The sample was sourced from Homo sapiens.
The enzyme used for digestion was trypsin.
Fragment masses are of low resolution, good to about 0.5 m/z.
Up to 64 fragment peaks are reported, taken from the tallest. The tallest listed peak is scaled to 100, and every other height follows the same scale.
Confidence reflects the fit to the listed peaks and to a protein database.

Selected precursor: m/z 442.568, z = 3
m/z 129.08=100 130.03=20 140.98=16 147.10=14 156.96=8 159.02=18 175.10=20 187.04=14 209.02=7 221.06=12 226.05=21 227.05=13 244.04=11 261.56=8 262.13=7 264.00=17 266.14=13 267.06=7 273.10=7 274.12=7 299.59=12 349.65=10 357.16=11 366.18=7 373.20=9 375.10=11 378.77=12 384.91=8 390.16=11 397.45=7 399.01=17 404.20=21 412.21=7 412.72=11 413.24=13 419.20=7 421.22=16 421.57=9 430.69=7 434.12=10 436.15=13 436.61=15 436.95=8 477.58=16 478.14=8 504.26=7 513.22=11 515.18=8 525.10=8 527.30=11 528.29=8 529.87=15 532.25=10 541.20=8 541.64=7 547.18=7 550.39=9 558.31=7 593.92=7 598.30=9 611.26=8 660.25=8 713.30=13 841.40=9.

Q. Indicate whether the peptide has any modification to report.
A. Nope.

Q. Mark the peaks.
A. 175.10 -> y1 | 390.16 -> y3 | 527.30 -> y4 | 598.30 -> y5 | 713.30 -> y6 | 357.16 -> y6^2 | 841.40 -> y7 | 421.22 -> y7^2 | 513.22 -> y9^2 | 187.04 -> b2 | 373.20 -> y3-NH3 | 412.21 -> y7-H2O^2 | 159.02 -> a2 | 273.10 -> a3 | 436.61 -> prec-H2O^3

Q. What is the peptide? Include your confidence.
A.
  GENALKDAHSKR: 99%

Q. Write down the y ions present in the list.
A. y1, y3, y4, y5, y6, y7 and y9.

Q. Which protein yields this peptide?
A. Keratin, type II cytoskeletal 4 (KRT4, P19013), residues 390 to 401.

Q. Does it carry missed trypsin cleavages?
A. 2 skipped, after K6 and K11.

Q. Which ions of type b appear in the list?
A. b2.